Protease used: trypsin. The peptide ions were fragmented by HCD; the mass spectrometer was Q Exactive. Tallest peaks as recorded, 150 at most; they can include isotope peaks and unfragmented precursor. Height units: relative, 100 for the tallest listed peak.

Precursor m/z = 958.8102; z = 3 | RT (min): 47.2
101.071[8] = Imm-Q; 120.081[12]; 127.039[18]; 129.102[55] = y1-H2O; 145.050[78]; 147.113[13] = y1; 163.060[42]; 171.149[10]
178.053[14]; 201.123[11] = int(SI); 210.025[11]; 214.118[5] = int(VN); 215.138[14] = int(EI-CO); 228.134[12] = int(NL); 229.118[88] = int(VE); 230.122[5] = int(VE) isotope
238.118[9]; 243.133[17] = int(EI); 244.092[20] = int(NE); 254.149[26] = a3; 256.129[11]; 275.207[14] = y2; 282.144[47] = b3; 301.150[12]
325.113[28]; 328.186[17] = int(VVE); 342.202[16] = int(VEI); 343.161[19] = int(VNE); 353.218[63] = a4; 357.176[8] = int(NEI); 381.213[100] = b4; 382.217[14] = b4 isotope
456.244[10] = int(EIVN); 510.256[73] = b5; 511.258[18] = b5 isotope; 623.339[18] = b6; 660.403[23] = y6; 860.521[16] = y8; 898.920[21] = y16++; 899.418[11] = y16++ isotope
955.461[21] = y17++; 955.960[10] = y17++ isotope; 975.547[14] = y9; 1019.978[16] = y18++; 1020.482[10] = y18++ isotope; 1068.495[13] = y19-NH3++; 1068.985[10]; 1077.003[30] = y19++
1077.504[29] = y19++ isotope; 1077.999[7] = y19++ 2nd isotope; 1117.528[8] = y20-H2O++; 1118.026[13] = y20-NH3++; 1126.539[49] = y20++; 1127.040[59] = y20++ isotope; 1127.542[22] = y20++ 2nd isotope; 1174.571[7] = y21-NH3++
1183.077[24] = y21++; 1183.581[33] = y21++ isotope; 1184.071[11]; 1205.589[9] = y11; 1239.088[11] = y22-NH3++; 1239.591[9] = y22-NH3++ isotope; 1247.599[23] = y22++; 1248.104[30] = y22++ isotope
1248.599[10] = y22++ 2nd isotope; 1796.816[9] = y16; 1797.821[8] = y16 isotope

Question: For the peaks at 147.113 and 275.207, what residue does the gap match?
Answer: A difference of 128.094 is observed; it matches lysine (K), residue mass 128.095.

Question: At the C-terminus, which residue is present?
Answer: K = lysine.

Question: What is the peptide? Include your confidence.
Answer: (pyro)-QAVVEIVNEIC(cam)SESKDDDSIASNLKK, 90%

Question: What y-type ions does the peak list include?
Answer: y1, y2, y6, y8, y9, y11, y16, y17, y18, y19, y20, y21 and y22.

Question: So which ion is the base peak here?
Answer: That peak, m/z 381.213, is b4: the first 4 residues (QAVV), charge 1+.

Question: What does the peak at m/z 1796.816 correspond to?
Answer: The peak at m/z 1796.816 belongs to y16, i.e. the last 16 residues (CSESKDDDSIASNLKK), charge 1+.